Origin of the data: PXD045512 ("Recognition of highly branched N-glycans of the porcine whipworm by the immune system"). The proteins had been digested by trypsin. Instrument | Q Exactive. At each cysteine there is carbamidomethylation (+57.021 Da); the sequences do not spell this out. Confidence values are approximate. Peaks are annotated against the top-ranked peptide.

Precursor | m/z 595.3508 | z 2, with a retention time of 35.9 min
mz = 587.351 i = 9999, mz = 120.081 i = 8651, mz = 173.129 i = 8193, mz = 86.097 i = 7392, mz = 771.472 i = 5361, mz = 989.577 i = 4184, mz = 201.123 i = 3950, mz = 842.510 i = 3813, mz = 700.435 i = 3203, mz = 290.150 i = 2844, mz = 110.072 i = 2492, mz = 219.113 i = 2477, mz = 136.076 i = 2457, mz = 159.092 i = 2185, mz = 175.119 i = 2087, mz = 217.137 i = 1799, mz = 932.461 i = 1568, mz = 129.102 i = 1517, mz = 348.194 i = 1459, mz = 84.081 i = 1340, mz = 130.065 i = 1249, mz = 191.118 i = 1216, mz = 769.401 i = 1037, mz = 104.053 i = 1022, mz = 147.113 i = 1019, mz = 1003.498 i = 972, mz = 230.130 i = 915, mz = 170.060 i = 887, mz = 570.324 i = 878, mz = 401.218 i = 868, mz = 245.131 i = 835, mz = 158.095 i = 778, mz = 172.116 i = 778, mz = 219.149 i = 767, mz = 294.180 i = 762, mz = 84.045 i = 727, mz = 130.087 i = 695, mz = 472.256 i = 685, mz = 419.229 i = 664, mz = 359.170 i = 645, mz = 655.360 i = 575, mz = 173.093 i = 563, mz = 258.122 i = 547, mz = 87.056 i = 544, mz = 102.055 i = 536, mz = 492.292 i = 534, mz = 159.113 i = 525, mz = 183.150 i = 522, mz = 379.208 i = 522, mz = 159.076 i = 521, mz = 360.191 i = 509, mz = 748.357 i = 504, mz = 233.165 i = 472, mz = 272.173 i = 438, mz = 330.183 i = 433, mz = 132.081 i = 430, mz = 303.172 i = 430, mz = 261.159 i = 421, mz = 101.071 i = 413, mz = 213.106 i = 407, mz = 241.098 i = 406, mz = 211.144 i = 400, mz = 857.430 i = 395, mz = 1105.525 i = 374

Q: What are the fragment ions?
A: 86.097 (L/I immonium); 120.081 (F immonium); 158.095 (y1-NH3); 173.129 (a2); 175.119 (y1); 183.150 (int. LP-CO); 191.118 (int. FA-CO); 201.123 (b2); 211.144 (int. LP); 219.113 (int. FA); 233.165 (int. IF-CO); 261.159 (int. IF); 290.150 (int. FAA); 294.180 (y5 2+); 330.183 (b3-H2O); 348.194 (b3); 360.191 (y3-NH3); 401.218 (b4-H2O); 419.229 (b4); 472.256 (b5-H2O); 570.324 (y5-NH3); 587.351 (y5); 700.435 (y6); 771.472 (y7); 842.510 (y8); 989.577 (y9)

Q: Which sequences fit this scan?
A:
1. SIFAALPLTTR: near certain
Apparently also in the isolation window: WAYNYLFGR, charge 2, m/z 595.29; its peaks: 258.122 (b2); 379.208 (y3); 492.292 (y4); 655.360 (y5); 769.401 (y6); 932.461 (y7); 1003.498 (y8)